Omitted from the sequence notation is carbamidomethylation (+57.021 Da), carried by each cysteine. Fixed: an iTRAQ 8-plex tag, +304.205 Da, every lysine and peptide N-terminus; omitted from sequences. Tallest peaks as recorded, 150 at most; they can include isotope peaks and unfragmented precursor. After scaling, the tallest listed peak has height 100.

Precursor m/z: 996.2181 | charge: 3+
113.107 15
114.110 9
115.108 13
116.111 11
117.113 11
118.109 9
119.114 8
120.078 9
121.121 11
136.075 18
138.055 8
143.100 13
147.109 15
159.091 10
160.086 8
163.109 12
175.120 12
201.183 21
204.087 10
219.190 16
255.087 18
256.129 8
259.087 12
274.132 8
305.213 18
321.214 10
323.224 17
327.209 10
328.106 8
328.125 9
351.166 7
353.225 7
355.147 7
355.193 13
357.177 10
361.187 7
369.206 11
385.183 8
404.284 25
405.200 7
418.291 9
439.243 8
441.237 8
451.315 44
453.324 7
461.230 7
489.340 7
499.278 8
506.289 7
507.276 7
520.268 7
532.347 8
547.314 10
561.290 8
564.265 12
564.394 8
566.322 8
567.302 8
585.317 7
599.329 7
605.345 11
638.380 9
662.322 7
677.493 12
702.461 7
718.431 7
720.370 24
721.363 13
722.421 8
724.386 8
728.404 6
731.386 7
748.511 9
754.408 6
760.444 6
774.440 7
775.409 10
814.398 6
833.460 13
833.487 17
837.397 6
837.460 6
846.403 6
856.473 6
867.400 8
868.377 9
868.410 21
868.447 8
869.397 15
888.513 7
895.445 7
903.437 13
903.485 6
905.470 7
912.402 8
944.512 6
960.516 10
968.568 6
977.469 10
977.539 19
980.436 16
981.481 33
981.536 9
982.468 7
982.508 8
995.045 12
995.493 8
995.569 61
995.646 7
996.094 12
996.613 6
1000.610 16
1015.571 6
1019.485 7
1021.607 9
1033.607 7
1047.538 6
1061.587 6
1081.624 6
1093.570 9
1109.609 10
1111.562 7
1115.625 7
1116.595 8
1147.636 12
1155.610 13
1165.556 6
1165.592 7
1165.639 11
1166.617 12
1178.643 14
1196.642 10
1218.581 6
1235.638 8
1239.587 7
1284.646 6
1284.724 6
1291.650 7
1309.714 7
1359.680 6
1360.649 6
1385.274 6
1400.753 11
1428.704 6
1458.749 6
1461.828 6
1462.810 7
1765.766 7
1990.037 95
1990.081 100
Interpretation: SNVIN[Deamidated]YLSLSEPDDISWALIK
Est. probability: 90%
Competing matches: -
Modifications: deamidation on N5; Formula: C122[13C]14H216N30[15N]2O42; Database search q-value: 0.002; Order not fixed by the main ion series: S1-N2, Y6-L7, S10-E11, P12-W17
Fragment assignments: 451.315 -> y(1) +K | 564.394 -> y(2) +I | 677.493 -> y(3) +L | 748.511 -> y(4) +A | 1461.828 -> y(10) | 506.289 -> b(2) +SN | 605.345 -> b(3) +V | 718.431 -> b(4) +I | 833.460 -> b(5) +N[Deamidated] | 1109.609 -> b(7) +YL | 1196.642 -> b(8) +S | 1309.714 -> b(9) +L | 722.421 -> y(10)-H2O++ | 1178.643 -> b(8)-H2O | 136.075 -> Y immonium | 159.091 -> W immonium | 305.213 -> whole tag | 113.107 -> reporter ion | 114.110 -> reporter ion | 115.108 -> reporter ion | 116.111 -> reporter ion | 117.113 -> reporter ion | 118.109 -> reporter ion | 119.114 -> reporter ion | 121.121 -> reporter ion

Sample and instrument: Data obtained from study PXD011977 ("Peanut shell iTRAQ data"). Sample organism: Arachis hypogaea. The sample was digested using trypsin. The spectra were recorded on TripleTOF 5600.